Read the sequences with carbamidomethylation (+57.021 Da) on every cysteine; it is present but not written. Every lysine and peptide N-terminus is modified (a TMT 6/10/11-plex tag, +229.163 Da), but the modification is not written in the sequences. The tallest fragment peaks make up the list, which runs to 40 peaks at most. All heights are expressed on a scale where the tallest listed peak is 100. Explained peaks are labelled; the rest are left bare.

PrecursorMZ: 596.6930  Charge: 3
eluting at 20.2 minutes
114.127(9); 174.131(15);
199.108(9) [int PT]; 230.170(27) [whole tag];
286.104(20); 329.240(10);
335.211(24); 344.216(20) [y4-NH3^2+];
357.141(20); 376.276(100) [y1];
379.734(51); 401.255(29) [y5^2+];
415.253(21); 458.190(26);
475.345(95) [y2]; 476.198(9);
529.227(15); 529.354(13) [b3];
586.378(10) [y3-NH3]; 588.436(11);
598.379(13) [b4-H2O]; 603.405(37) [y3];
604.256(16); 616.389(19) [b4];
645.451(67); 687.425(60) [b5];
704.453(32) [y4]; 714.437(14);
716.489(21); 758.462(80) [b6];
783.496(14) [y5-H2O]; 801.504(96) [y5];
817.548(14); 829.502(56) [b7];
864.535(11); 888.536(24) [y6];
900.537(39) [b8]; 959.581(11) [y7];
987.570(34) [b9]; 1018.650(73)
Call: SIVSAAAASPTQVK
Match probability: 99%
PTMs: only the fixed ones
Molecular formula: C73[13C]8H140N18[15N]2O24
Mass error: +0.7 ppm
Share of listed intensity explained: 65%
Backbone bonds with an ion: 11 of 13
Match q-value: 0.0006
Peptide ends: one end was not made by the enzyme

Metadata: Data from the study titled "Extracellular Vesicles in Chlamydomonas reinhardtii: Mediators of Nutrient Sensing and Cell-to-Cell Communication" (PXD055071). The sample is from Chlamydomonas reinhardtii. Sample conditions: material: extracellular vesicles from culture medium. Digest: trypsin. Fragmentation was carried out by HCD, with Orbitrap Fusion as the instrument.